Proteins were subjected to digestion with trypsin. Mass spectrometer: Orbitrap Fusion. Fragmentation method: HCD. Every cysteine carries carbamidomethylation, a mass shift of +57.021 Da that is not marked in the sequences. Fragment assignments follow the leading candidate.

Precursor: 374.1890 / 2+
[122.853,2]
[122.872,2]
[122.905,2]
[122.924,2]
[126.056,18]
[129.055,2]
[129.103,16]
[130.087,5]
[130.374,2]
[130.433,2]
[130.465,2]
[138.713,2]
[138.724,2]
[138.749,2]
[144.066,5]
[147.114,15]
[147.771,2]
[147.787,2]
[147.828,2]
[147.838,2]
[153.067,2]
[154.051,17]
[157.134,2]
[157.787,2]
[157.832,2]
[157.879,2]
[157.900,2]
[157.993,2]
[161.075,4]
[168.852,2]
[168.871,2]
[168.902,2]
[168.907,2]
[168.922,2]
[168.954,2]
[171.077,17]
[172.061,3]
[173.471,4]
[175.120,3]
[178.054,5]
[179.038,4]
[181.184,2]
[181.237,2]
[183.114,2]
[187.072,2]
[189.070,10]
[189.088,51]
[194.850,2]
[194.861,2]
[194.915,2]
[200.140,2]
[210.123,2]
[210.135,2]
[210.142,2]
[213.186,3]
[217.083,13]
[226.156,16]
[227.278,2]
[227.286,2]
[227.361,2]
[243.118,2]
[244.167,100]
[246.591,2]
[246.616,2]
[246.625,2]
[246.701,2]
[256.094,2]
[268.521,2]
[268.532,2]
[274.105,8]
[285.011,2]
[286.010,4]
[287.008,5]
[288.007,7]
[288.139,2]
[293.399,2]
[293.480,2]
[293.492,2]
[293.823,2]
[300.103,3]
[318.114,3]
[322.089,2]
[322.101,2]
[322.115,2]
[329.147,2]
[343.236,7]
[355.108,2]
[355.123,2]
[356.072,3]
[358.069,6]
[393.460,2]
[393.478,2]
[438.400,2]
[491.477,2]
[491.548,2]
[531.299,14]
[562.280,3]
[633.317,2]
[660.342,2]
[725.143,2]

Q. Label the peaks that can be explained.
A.
ion	m/z
y1 +K	147.114
y2 +P	244.167
y3 +V	343.236
y5 +GM	531.299
y6 +E	660.342
b2 +SE	217.083
b3 +G	274.105
y1-H2O	129.103
y1-NH3	130.087
y2-H2O	226.156
b3-H2O	256.094
a2	189.088
GM-CO internal	161.075
EG internal	187.072
GM internal	189.070
GMV internal	288.139
EGM-H2O internal	300.103
EGM internal	318.114

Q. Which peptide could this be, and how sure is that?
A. SEGMVPK (99%)

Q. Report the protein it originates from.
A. 30S ribosomal protein S1 (rpsA, Q1PZV8, Kuenenia stuttgartiensis), residues 75 to 81 (other genes whose proteins hold it: 1).

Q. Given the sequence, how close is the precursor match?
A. The m/z should be 374.1889 in theory, so the error is +0.2 ppm.

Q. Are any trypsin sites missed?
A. None.